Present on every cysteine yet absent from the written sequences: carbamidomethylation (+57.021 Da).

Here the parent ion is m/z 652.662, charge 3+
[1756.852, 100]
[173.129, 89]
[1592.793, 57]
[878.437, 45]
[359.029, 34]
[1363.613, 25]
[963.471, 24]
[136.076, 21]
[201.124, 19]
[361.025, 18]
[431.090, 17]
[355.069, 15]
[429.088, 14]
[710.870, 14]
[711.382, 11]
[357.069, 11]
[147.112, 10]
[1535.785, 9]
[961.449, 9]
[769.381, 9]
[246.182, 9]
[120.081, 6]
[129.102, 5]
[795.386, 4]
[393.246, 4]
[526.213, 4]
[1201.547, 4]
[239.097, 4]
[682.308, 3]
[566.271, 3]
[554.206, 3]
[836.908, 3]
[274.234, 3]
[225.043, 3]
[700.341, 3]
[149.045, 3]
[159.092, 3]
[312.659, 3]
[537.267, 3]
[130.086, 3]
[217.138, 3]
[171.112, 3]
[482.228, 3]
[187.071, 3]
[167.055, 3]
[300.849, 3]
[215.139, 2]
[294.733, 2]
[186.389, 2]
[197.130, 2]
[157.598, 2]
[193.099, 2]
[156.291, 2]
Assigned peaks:
| m/z | ion |
|---|---|
| 173.129 | a2 |
| 1592.793 | y14 |
| 878.437 | y15++ |
| 136.076 | immonium Y |
| 201.124 | b2 |
| 710.870 | y12++ |
| 147.112 | y1 |
| 1535.785 | y13 |
| 246.182 | y2 |
| 120.081 | immonium F |
| 129.102 | y1-H2O |
| 393.246 | y3 |
| 159.092 | immonium W |
| 130.086 | y1-NH3 |
| 197.130 | y3++ |
Candidate: TVYGN(deam)GMRPAIWTDFVK
Estimated confidence: fairly confident, 85%
Other contenders: other (doubtful, 15%)
Theoretical neutral mass: 1954.9611 Da; Share of listed intensity explained: 45%; Observed mass: 1954.964 Da; Order not shown by the fragments: T1-V2, G6-D14

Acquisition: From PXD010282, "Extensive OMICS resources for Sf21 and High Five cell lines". Organisms in this study: Spodoptera frugiperda and Trichoplusia ni. Sample conditions: strain: High Five; material: cells; extract: tryptic peptides, high pH reversed-phase prefractionated; method: MaxQuant Andromeda peak list, HCD FTMS. The digesting enzyme was trypsin. Peaks come from MaxQuant's processed lists, in which most multiply charged fragments are given as 1+.